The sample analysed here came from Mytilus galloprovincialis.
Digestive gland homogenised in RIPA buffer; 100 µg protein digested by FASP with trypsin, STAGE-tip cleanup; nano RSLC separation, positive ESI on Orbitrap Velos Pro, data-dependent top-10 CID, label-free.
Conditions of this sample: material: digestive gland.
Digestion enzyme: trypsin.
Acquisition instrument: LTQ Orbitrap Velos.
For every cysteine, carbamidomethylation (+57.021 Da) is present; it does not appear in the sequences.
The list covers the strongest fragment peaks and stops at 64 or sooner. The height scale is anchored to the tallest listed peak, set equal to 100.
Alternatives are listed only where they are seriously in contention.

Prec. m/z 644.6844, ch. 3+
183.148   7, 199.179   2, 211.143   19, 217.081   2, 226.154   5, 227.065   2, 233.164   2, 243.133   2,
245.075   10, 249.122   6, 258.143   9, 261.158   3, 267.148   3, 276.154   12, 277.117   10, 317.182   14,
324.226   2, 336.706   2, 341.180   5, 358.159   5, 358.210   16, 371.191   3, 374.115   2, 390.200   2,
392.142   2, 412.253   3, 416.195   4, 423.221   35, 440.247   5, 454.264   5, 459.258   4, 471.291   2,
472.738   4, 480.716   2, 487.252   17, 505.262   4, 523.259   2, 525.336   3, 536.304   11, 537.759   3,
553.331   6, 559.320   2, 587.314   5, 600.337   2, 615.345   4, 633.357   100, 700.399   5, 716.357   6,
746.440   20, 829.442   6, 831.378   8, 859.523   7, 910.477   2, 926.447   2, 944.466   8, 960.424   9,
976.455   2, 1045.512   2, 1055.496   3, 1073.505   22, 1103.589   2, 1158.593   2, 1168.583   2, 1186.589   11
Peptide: IPKDVFEDELIPLFEK
Conf.: 99%
Elemental formula: C92H142N18O27; Calculated mass: 1931.0292 Da; Mass error: +1.1 ppm; Explained intensity: 88%; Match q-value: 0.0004; Source protein: Heterogeneous nuclear ribonucleoprotein R (MGAL_10B033442, A0A8B6EPK5); Organism: Mytilus galloprovincialis; Precursor neutral mass: 1931.031 Da
Assignments:
183.148   7 <a2>, 199.179   2 <none>, 211.143   19 <b2>, 217.081   2 <int(ED-CO)>, 226.154   5 <int(PK)>, 227.065   2 <int(ED-H2O)>, 233.164   2 <int(LF-CO)>, 243.133   2 <int(EL)>,
245.075   10 <int(ED)>, 249.122   6 <int(FE-CO)>, 258.143   9 <y2-H2O>, 261.158   3 <int(LF)>, 267.148   3 <none>, 276.154   12 <y2>, 277.117   10 <int(FE)>, 317.182   14 <y5^2>,
324.226   2 <int(LIP)>, 336.706   2 <none>, 341.180   5 <int(PKD)>, 358.159   5 <int(DEL)>, 358.210   16 <int(PLF)>, 371.191   3 <none>, 374.115   2 <int(EDE)>, 390.200   2 <int(LFE)>,
392.142   2 <int(FED)>, 412.253   3 <none>, 416.195   4 <none>, 423.221   35 <y3>, 440.247   5 <int(PKDV)>, 454.264   5 <b4>, 459.258   4 <none>, 471.291   2 <int(IPLF)>,
472.738   4 <b8^2>, 480.716   2 <none>, 487.252   17 <int(PLFE)>, 505.262   4 <none>, 523.259   2 <none>, 525.336   3 <a5>, 536.304   11 <y4>, 537.759   3 <none>,
553.331   6 <b5>, 559.320   2 <none>, 587.314   5 <int(PKDVF)>, 600.337   2 <none>, 615.345   4 <y5-H2O>, 633.357   100 <y5>, 700.399   5 <b6>, 716.357   6 <int(PKDVFE)>,
746.440   20 <y6>, 829.442   6 <b7>, 831.378   8 <none>, 859.523   7 <y7>, 910.477   2 <none>, 926.447   2 <none>, 944.466   8 <b8>, 960.424   9 <none>,
976.455   2 <none>, 1045.512   2 <a9>, 1055.496   3 <b9-H2O>, 1073.505   22 <b9>, 1103.589   2 <y9>, 1158.593   2 <a10>, 1168.583   2 <b10-H2O>, 1186.589   11 <b10>